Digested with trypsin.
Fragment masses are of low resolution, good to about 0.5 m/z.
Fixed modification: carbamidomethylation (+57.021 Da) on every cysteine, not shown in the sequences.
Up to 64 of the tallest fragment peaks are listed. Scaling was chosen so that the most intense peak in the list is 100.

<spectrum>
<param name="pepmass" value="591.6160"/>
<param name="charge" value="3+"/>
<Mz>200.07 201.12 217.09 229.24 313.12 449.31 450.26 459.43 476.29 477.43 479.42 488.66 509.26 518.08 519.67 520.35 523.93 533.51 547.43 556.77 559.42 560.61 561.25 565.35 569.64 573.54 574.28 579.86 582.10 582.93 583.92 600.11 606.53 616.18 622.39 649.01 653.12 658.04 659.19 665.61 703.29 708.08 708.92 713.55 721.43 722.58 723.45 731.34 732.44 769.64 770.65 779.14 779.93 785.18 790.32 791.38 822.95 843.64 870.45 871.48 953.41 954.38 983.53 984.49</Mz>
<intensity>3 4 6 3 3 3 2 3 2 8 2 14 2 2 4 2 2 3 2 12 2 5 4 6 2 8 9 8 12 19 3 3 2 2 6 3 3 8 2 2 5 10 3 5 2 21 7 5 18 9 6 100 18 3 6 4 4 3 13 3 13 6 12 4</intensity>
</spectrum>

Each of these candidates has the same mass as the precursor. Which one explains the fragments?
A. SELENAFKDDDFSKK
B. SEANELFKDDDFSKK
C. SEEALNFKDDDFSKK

Answer: A

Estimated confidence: 99%
Explained peaks: {"y13++": 779.14, "y12++": 722.58, "y11++": 658.04, "b2": 217.09, "y9++": 565.35, "y14++": 843.64}